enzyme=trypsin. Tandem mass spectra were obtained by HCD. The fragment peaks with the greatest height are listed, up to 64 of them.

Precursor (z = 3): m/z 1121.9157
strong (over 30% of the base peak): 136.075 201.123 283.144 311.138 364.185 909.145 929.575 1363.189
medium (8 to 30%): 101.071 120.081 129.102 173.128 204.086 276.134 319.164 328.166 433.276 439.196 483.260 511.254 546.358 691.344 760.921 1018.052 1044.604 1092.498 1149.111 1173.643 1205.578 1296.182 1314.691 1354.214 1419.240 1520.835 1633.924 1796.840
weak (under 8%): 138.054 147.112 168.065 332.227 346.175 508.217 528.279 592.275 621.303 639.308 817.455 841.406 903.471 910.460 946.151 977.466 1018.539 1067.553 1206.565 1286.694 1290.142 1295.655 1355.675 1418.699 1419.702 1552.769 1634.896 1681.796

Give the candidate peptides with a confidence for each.
SIYFQPPSFYVSAQDLPHIEN[Deamidated]GGVAVLTGKK
Posterior probability: 0.99
Other possibilities: none in contention

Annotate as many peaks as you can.
b3 = 364.185, imm. Y = 136.075, y10 = 929.575, b2 = 201.123, YF-CO internal = 283.144, YF internal = 311.138, YFQ internal = 439.196, a2 = 173.128, imm. F = 120.081, b4 = 511.254, y11 = 1044.604, y15 = 1520.835, y25^2+ = 1314.691, FQ internal = 276.134, y12 = 1173.643, y26-H2O^2+ = 1354.214, PPSFYV internal = 691.344, y1-H2O = 129.102, a4 = 483.260, y5 = 546.358, y4 = 433.276, imm. Q = 101.071, y20^2+ = 1018.052, y22^2+ = 1149.111, y15^2+ = 760.921, y16 = 1633.924, b5 = 639.308, PPSFY internal = 592.275, y16^2+ = 817.455, b5-H2O = 621.303, y1 = 147.112, y3 = 332.227, b3-H2O = 346.175

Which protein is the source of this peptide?
Apoptosis-inducing factor 1, mitochondrial (AIFM1, O95831), residues 202 to 232.

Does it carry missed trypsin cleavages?
Total missed: 1 (after K30).

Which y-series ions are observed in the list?
y1, y3, y4, y5, y10, y11, y12, y15, y16, y20, y22 and y25.

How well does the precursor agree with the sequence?
The calculated value is m/z 1121.9135, and the resulting error is +2.0 ppm.